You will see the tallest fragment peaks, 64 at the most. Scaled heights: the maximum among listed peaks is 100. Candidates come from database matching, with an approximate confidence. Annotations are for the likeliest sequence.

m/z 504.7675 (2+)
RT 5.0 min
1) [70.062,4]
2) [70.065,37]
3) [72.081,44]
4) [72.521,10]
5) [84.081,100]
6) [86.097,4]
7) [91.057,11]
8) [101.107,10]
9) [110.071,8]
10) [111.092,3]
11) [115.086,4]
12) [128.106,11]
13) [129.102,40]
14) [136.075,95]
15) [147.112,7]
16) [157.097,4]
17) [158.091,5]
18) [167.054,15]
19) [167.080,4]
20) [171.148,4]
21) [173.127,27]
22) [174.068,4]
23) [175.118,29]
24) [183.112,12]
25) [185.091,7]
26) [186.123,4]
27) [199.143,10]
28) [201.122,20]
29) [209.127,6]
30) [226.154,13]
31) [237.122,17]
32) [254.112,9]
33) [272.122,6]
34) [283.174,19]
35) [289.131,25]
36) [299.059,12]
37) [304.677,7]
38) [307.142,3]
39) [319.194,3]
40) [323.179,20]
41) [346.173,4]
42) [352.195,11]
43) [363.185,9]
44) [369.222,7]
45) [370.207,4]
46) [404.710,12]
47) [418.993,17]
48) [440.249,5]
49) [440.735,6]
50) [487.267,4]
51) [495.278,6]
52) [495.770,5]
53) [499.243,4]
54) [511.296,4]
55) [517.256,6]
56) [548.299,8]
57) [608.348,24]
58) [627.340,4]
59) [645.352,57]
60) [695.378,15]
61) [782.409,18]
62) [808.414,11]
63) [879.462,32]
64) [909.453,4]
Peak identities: y1 +K at 147.11; y3 +SE at 363.19; y5 +GK at 548.30; y6 +P at 645.35; y6(2+) at 323.18; y7 +Y at 808.41; y7(2+) at 404.71; y8 +T at 909.45; b2 +VT at 201.12; y1-H2O at 129.10; y6-H2O at 627.34; b2-H2O at 183.11; b3-H2O at 346.17; a2 at 173.13; int PGK at 283.17; int PGKS at 370.21; immonium P at 70.07; immonium V at 72.08; immonium K-NH3 at 84.08; immonium K at 101.11; immonium Y at 136.08
Best candidate: VTYPGKSEK
P(correct): 99%
Modified residues: none
Monoisotopic mass: 1007.5288 Da
Mass error: -8.2 ppm
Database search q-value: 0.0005
Protein's organism: Nitrospira moscoviensis
Observed mass: 1007.520 Da
Residues the ladder does not order: G5-K6, S7-E8
Looks chimeric with: KPSSPAAPPR (2+), giving y1 at 175.12; b2 at 226.15; y3 at 369.22; y5 at 511.30; y6 at 608.35; y7 at 695.38; y8 at 782.41; y9 at 879.46

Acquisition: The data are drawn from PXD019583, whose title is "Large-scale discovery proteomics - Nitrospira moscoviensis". Source organism: Nitrospira moscoviensis. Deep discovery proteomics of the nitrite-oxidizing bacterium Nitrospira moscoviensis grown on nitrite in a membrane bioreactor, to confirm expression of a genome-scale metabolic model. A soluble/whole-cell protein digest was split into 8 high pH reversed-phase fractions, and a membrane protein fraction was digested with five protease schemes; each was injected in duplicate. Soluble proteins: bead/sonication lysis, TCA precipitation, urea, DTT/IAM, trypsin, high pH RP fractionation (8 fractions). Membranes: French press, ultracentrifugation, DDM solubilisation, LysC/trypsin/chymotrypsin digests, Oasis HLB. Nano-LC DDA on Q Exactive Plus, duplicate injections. Conditions of this sample: run type: fraction series; strain: M-1; genome: NZ_CP011801.1; material: cells; medium: NOB mineral salts medium with nitrite; setting: membrane bioreactor, steady state; extract: soluble protein fraction, high pH reversed-phase fractionated; fraction: high pH fraction 2. Proteins were cut into peptides with trypsin.